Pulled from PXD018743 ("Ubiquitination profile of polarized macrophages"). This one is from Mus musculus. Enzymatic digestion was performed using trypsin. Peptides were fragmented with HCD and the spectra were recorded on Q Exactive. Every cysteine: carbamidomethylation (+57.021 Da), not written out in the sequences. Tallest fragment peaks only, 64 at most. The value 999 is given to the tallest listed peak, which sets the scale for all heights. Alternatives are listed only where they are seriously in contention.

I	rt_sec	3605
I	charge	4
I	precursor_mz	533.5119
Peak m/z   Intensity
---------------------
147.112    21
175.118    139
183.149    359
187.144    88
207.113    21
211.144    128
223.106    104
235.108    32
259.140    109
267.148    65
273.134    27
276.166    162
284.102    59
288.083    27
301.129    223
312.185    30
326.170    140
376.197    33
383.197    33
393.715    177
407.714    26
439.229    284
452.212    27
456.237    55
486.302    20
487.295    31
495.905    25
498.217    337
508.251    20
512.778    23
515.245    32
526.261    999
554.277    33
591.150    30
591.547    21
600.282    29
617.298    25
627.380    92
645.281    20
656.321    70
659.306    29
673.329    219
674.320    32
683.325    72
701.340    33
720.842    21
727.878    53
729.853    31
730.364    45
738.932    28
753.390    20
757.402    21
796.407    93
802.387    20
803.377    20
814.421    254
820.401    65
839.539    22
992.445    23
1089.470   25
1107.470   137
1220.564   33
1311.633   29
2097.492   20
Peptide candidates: {"YHGK[GG]TIPIDGDFFSYTR": 0.99}
PTMs: a diglycine remnant of ubiquitin on K4 | Elemental formula: C98H139N25O29 | Calculated mass: 2130.0171 Da | Mass error: +0.7 ppm | Organism: Mus musculus | Precursor neutral mass: 2130.018 Da | Residues whose order the peaks leave open: Y1-H2, G3-K4, G10-D11
Assigned peaks: y1 (175.118) | internal IP-CO (183.149) | internal FS-CO (207.113) | internal IP (211.144) | internal FS (235.108) | y2-NH3 (259.140) | a2 (273.134) | y2 (276.166) | internal DGD (288.083) | b2 (301.129) | internal PID (326.170) | b6^2 (407.714) | y3 (439.229) | b7^2 (456.237) | internal PIDGD (498.217) | y4-H2O (508.251) | b8^2 (512.778) | y4 (526.261) | b4 (600.282) | b11^2 (656.321) | y11^2 (659.306) | y5 (673.329) | b5-H2O (683.325) | b5 (701.340) | b12-H2O^2 (720.842) | b12^2 (729.853) | b6-H2O (796.407) | y6-H2O (802.387) | b6 (814.421) | y6 (820.401) | y8 (992.445) | y9-H2O (1089.470) | y9 (1107.470) | y10 (1220.564) | b11 (1311.633)